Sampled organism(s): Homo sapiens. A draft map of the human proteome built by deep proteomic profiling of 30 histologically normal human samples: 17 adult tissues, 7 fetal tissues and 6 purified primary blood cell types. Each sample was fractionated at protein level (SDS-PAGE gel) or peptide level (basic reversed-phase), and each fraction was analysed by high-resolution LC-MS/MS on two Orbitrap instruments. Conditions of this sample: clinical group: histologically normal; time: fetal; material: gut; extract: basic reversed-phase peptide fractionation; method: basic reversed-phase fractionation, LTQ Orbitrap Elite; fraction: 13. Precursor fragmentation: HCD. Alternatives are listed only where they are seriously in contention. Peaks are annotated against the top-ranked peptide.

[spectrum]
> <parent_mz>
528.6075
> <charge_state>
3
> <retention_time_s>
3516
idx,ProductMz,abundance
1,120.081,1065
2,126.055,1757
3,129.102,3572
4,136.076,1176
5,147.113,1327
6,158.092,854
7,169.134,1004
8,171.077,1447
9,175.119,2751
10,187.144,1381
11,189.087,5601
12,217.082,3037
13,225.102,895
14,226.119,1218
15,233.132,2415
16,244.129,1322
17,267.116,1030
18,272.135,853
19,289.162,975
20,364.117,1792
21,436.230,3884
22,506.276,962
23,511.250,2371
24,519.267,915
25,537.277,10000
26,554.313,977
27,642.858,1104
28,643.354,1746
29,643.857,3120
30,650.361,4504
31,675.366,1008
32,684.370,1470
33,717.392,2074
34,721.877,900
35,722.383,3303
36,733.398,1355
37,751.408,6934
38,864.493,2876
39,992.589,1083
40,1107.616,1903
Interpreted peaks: imm(F) at 120.081, y1-NH3 at 158.092, y1 at 175.119, a2 at 189.087, b2 at 217.082, internal-DK at 244.129, y2-NH3 at 272.135, y2 at 289.162, b3 at 364.117, y3 at 436.230, y4-H2O at 519.267, y4 at 537.277, y9^2+ at 554.313, y5 at 650.361, y11-H2O^2+ at 675.366, y11^2+ at 684.370, y6-H2O at 733.398, y6 at 751.408, y7 at 864.493, y8 at 992.589, y9 at 1107.616
Sequences that fit:
1. SEM(+15.99)IDKLTLTFNR, confident
Mods: oxidation on M3
Chemical formula: C68H114N18O23S
Precursor error: -1.1 ppm
Explained intensity: 63%
Cleavages seen: 11 of 12
Residues the ladder does not order: S1-E2